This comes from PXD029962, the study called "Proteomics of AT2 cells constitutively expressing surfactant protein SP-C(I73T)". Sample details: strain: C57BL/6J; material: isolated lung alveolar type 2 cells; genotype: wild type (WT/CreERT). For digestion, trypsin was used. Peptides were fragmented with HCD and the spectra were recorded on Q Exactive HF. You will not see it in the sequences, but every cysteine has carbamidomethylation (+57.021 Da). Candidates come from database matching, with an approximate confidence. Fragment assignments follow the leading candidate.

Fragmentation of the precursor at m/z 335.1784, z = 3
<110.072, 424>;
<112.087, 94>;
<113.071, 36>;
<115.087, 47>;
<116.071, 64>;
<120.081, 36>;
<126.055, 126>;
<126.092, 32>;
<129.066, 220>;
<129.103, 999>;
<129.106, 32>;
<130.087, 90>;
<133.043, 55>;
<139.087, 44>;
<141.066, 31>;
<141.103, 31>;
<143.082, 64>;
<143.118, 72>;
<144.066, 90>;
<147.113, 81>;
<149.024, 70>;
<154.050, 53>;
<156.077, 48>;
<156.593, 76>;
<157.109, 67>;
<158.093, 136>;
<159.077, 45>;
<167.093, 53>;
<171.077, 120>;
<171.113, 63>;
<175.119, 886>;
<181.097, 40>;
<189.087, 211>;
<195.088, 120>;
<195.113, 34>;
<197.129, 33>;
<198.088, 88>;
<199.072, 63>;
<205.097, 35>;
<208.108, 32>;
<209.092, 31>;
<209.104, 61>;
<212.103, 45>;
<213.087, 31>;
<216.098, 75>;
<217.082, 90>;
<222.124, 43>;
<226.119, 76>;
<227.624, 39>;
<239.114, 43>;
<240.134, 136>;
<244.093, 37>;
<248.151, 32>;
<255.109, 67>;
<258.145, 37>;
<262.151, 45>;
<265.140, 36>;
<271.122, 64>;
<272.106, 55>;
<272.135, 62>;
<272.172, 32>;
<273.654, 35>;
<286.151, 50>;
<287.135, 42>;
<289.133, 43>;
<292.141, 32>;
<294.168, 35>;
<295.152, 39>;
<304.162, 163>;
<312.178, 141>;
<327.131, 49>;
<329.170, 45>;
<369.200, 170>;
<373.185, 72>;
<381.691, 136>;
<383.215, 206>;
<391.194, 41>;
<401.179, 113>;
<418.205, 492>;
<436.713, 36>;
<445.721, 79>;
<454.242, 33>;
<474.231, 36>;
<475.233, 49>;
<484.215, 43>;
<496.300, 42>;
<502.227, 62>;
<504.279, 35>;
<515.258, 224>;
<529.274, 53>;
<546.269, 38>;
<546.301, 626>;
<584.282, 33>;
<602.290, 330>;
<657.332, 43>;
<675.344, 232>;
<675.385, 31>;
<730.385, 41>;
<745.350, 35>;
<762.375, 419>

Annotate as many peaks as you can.
112.087 -> imm R-NH3, 143.118 -> a2, 157.109 -> y1-H2O, 158.093 -> y1-NH3, 171.113 -> b2, 175.119 -> y1, 198.088 -> internal-GAS-H2O, 216.098 -> internal-GAS, 265.140 -> y4-NH3²⁺, 273.654 -> y4²⁺, 286.151 -> y2-H2O, 287.135 -> y2-NH3, 304.162 -> y2, 381.691 -> y6²⁺, 401.179 -> y3-NH3, 418.205 -> y3, 436.713 -> y8-H2O²⁺, 445.721 -> y8²⁺, 529.274 -> y4-NH3, 546.301 -> y4, 657.332 -> y5-H2O, 675.344 -> y5, 745.350 -> y6-NH3, 762.375 -> y6

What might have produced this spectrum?
LGASEKNER
Chance of being right: 0.99

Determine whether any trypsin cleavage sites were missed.
1, on the C-terminal side of K6.

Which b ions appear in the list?
b2.